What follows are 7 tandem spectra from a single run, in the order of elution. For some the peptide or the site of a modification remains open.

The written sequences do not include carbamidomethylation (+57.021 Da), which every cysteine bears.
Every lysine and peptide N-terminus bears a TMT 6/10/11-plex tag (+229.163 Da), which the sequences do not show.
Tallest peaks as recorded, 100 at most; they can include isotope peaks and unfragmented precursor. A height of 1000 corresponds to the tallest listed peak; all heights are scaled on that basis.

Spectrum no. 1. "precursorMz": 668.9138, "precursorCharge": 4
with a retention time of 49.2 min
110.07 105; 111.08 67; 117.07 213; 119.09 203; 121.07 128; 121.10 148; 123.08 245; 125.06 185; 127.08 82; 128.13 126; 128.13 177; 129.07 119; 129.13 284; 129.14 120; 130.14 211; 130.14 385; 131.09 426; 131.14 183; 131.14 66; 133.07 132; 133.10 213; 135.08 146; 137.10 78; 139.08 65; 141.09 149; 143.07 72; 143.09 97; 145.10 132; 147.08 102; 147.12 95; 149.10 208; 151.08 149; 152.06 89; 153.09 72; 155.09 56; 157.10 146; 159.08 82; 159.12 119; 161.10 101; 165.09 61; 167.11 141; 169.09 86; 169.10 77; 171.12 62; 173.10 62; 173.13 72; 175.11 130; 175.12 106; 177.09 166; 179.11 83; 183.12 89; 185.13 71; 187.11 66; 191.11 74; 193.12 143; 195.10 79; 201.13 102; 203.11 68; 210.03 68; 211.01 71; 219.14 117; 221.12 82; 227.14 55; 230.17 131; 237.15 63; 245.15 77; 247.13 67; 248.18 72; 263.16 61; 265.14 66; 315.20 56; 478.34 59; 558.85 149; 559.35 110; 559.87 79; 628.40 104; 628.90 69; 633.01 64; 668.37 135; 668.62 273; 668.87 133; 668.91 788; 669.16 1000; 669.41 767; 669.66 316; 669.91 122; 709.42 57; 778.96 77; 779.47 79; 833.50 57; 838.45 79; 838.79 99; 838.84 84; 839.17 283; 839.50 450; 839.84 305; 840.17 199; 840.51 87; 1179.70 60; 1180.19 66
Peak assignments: y1 175.12 | y8^2 558.85 | y11^2 709.42 | b5^2 478.34 | b6^2 559.87 | b7^2 628.40 | b10^2 778.96 | precursor^4 668.91 | imm H 110.07 | tag ion 230.17 | reporter ion 128.13 | reporter ion 128.13 | reporter ion 129.13 | reporter ion 129.14 | reporter ion 130.14 | reporter ion 130.14 | reporter ion 131.14 | reporter ion 131.14 | y8^2 13C 559.35 | b7^2 13C 628.90 | precursor^4 13C 669.16 | precursor^4 13C2 669.41 | precursor^4 13C3 669.66 | b10^2 13C 779.47
Possible identities: {"AALKLYHVSDSEGKLVVR": "fairly confident, 90%"}
Formula: C113[13C]12H209N28[15N]3O32
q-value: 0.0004

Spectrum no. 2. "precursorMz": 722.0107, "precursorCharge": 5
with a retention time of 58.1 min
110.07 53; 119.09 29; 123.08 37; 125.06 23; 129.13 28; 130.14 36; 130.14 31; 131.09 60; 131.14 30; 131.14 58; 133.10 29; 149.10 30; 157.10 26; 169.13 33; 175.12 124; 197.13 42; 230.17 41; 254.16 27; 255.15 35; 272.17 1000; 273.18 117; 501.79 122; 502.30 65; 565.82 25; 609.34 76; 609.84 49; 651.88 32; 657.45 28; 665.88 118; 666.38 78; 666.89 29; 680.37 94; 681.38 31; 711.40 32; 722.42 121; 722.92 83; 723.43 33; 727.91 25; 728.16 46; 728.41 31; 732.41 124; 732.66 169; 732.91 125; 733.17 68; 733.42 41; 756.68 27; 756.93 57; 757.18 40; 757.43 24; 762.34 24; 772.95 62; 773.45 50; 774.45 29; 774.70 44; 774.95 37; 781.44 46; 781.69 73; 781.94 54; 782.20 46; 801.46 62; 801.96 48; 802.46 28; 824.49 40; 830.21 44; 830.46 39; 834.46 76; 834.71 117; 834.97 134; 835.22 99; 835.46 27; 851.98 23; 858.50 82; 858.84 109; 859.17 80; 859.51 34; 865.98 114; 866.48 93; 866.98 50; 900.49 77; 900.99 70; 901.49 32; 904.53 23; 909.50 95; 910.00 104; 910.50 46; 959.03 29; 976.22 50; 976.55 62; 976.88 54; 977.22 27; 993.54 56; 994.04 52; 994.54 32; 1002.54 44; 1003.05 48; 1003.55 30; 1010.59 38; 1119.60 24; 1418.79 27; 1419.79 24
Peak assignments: y1 175.12 | y2 272.17 | y6 680.37 | b7^2 501.79 | b8^2 565.82 | b9^2 609.34 | b10^2 665.88 | b12^2 772.95 | b13^2 801.46 | b14^2 865.98 | b15^2 909.50 | b16^2 959.03 | b17^2 1002.54 | b20^3 858.50 | b23^3 976.22 | y2-H2O 254.16 | y2-NH3 255.15 | b15-H2O^2 900.49 | b17-H2O^2 993.54 | int(PV-CO) 169.13 | int(PV) 197.13 | int(SVIK) 657.45 | int(KHTD) 711.40 | imm H 110.07 | tag ion 230.17 | reporter ion 129.13 | reporter ion 130.14 | reporter ion 130.14 | reporter ion 131.14 | reporter ion 131.14 | y2 13C 273.18 | b7^2 13C 502.30 | b9^2 13C 609.84 | b10^2 13C 666.38 | b10^2 13C2 666.89 | y6 13C 681.38 | b12^2 13C 773.45 | b13^2 13C 801.96 | b13^2 13C2 802.46 | b20^3 13C 858.84 | b20^3 13C2 859.17 | b20^3 13C3 859.51 | b14^2 13C 866.48 | b14^2 13C2 866.98 | b15-H2O^2 13C 900.99 | b15-H2O^2 13C2 901.49 | b15^2 13C 910.00 | b15^2 13C2 910.50 | b23^3 13C 976.55 | b23^3 13C2 976.88 | b23^3 13C3 977.22 | b17-H2O^2 13C 994.04 | b17-H2O^2 13C2 994.54 | b17^2 13C 1003.05 | b17^2 13C2 1003.55
Possible identities: {"STTLRVDQSILTGESVSVIKHTDPVPDPR": "confident, 99%"}
Formula: C151[13C]8H267N41[15N]2O51
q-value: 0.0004

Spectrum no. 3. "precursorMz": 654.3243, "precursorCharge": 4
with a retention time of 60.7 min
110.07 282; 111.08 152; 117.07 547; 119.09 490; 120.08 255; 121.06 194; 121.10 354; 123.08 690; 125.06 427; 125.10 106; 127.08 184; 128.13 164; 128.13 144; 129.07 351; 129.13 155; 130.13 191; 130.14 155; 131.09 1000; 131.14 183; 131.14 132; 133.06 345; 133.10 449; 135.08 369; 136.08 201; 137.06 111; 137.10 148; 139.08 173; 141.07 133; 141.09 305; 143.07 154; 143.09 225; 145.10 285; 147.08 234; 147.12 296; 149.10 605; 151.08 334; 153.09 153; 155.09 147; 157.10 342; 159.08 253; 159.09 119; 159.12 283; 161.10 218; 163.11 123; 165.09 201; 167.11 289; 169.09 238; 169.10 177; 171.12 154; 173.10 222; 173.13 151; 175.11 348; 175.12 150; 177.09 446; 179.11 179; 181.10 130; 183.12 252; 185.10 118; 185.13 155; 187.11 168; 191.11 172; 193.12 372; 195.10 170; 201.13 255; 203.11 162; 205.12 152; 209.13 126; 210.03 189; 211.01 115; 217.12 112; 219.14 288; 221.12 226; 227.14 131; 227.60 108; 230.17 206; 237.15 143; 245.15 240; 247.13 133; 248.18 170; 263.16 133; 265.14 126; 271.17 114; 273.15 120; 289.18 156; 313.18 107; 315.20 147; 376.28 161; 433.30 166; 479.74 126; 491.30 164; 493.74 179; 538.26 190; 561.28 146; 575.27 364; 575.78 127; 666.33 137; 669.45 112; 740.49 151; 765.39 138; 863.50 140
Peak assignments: y1 175.12 | y4 538.26 | y6 765.39 | b7^2 493.74 | b8^2 575.27 | b10-H2O^2 666.33 | imm H 110.07 | imm F 120.08 | imm Y 136.08 | tag ion 230.17 | reporter ion 128.13 | reporter ion 128.13 | reporter ion 129.13 | reporter ion 130.13 | reporter ion 130.14 | reporter ion 131.14 | reporter ion 131.14 | b8^2 13C 575.78
Possible identities: {"TVMAHGCYLSEEELNIFSER": "fairly confident, 90%"}
Formula: C110[13C]4H177N28[15N]O37S2
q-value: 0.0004

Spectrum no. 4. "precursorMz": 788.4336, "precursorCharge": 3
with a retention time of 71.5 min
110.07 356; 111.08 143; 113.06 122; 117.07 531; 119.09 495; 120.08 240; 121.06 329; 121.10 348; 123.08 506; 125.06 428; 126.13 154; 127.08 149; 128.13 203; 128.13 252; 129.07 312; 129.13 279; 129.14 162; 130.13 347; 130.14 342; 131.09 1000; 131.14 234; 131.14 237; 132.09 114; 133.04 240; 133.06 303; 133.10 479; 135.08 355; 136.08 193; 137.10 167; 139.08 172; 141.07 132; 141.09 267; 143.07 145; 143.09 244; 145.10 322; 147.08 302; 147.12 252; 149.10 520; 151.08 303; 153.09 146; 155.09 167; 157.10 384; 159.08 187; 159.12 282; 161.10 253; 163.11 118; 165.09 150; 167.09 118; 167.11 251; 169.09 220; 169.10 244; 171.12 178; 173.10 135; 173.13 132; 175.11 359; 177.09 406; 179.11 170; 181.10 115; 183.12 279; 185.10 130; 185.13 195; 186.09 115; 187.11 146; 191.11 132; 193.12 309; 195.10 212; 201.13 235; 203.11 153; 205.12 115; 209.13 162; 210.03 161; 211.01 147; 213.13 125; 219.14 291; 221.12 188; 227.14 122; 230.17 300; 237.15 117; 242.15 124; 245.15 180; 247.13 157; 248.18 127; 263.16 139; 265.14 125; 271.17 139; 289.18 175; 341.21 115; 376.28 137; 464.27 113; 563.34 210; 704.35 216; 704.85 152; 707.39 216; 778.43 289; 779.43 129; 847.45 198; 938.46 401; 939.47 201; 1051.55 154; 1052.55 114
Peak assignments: b2 464.27 | b3 563.34 | b5 707.39 | b6 778.43 | b7 938.46 | b8 1051.55 | imm C(cam) 133.04 | imm Y 136.08 | tag ion 230.17 | reporter ion 126.13 | reporter ion 128.13 | reporter ion 128.13 | reporter ion 129.13 | reporter ion 129.14 | reporter ion 130.13 | reporter ion 130.14 | reporter ion 131.14 | reporter ion 131.14 | b6 13C 779.43 | b7 13C 939.47 | b8 13C 1052.55
Possible identities: {"YAVGSACIGGGQGIALIIQNTA": "fairly confident, 90%"}
Formula: C100[13C]4H172N27[15N]O32S
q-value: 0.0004

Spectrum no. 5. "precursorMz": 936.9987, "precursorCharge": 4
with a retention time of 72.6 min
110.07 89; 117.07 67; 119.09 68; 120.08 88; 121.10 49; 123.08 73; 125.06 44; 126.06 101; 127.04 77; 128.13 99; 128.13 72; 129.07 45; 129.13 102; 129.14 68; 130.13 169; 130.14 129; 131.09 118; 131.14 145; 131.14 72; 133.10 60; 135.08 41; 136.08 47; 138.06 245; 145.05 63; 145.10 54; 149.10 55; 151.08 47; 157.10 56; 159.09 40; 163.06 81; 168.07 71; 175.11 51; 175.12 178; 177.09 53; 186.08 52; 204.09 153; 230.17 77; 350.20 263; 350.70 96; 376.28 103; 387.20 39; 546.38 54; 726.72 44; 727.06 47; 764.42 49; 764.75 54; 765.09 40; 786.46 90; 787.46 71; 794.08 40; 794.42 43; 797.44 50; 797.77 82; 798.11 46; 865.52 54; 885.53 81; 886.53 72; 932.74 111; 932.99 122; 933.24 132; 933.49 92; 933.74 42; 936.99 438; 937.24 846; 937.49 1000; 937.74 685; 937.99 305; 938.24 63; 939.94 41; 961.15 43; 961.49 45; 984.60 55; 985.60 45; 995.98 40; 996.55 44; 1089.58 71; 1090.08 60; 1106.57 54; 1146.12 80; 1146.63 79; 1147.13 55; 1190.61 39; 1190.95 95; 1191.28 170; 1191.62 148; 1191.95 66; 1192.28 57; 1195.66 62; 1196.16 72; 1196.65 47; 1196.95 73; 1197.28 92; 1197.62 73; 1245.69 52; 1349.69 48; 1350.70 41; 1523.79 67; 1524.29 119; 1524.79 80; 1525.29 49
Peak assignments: y1 175.12 | y3 387.20 | y6^2 350.20 | y20^2 1190.61 | y20^3 794.08 | b3 865.52 | b13^2 1089.58 | b13^3 726.72 | b14^2 1146.12 | b14^3 764.42 | b15^2 1195.66 | b15^3 797.44 | b21^2 1523.79 | b26^3 1190.95 | precursor-NH3^4 932.74 | precursor^4 936.99 | imm Y 136.08 | imm W 159.09 | tag ion 230.17 | reporter ion 128.13 | reporter ion 128.13 | reporter ion 129.13 | reporter ion 129.14 | reporter ion 130.13 | reporter ion 130.14 | reporter ion 131.14 | reporter ion 131.14 | y6^2 13C 350.70 | b13^3 13C 727.06 | b14^3 13C 764.75 | b14^3 13C2 765.09 | y20^3 13C 794.42 | b15^3 13C 797.77 | b15^3 13C2 798.11 | precursor-NH3^4 13C 932.99 | precursor-NH3^4 13C2 933.24 | precursor-NH3^4 13C3 933.49 | precursor^4 13C 937.24 | precursor^4 13C2 937.49 | precursor^4 13C3 937.74 | b13^2 13C 1090.08 | b14^2 13C 1146.63 | b14^2 13C2 1147.13 | b26^3 13C 1191.28 | b26^3 13C2 1191.62 | b26^3 13C3 1191.95 | b15^2 13C 1196.16 | b21^2 13C 1524.29 | b21^2 13C2 1524.79 | b21^2 13C3 1525.29
Possible identities: {"KYDEELEERLVEWIVVQCGPDVGRPDR": "fairly confident, 90%"}
Formula: C159[13C]8H264N42[15N]2O51S
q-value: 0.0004

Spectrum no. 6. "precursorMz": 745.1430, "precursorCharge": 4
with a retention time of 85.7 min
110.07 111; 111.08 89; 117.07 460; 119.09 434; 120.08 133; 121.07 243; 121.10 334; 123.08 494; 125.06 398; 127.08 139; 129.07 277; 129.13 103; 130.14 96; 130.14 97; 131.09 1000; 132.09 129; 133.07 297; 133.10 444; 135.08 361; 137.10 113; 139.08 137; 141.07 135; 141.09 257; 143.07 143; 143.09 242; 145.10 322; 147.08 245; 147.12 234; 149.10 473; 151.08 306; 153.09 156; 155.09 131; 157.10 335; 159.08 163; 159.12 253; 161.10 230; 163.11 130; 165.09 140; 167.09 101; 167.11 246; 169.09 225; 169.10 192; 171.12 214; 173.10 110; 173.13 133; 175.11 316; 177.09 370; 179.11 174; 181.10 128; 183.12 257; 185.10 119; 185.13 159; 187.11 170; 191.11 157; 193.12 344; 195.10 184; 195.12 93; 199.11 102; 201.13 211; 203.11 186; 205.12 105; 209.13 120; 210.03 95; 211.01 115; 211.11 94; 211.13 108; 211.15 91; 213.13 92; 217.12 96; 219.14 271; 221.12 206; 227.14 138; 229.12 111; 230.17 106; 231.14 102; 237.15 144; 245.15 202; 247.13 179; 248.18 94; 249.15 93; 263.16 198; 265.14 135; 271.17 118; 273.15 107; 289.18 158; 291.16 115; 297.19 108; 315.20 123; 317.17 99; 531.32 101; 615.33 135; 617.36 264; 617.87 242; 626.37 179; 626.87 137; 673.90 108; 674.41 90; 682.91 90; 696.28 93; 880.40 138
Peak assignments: y3^2 203.11 | y5 696.28 | y7 880.40 | b11^2 626.37 | b12^2 682.91 | b9-H2O^2 531.32 | b11-H2O^2 617.36 | b12-H2O^2 673.90 | imm H 110.07 | tag ion 230.17 | reporter ion 129.13 | reporter ion 130.14 | reporter ion 130.14 | b11-H2O^2 13C 617.87 | b11^2 13C 626.87 | b12-H2O^2 13C 674.41
Possible identities: {"LGTLHGGLTATLVDSISTMALMCTER": "tentative, 60%"}

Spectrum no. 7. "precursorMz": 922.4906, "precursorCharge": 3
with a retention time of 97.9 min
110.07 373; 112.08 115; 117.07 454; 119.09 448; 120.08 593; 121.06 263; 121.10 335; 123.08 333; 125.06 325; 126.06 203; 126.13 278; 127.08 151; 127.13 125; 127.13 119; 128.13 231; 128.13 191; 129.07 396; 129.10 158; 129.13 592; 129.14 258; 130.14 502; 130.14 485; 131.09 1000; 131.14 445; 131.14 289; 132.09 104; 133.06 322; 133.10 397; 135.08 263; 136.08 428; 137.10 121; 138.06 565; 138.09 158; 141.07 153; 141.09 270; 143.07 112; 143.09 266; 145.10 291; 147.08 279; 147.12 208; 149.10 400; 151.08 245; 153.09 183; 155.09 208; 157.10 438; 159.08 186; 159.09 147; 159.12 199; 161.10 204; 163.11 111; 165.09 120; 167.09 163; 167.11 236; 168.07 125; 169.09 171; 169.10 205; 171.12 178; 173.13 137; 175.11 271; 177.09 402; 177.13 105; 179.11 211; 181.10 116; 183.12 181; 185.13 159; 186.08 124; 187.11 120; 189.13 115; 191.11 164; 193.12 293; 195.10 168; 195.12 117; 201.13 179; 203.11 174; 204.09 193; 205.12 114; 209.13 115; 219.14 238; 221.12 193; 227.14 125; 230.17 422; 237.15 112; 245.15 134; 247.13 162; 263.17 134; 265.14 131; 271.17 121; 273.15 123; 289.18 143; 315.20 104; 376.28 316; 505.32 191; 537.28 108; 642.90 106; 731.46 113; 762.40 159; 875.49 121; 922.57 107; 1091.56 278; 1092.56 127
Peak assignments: y1 376.28 | y2 505.32 | b5 762.40 | b6 875.49 | b8 1091.56 | imm W 159.09 | tag ion 230.17 | reporter ion 126.13 | reporter ion 127.13 | reporter ion 127.13 | reporter ion 128.13 | reporter ion 128.13 | reporter ion 129.13 | reporter ion 129.14 | reporter ion 130.14 | reporter ion 130.14 | reporter ion 131.14 | reporter ion 131.14 | b8 13C 1092.56
Possible identities: {"SGTTWLSEIVDMVLNDGNVEK": "fairly confident, 90%"}
Formula: C115[13C]8H199N27[15N]2O40S
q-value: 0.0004

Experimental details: This one is from Mus musculus. RIPA lysis, acetone precipitation, reduction/alkylation, trypsin digestion, TMT11plex labelling per tissue (5 male, 5 female, pooled reference), ZIC-HILIC glycopeptide enrichment; nanoLC on Aurora column, Orbitrap Exploris 240, positive DDA, stepped HCD for glycopeptides. Conditions of this sample: strain: C57BL/6N; material: small intestine; extract: glycopeptide enriched (ZIC-HILIC); sex: 5 male and 5 female mice plus pooled reference in one TMT set. For digestion, trypsin was used. Fragment spectra were generated by HCD and measured on Orbitrap Exploris 240.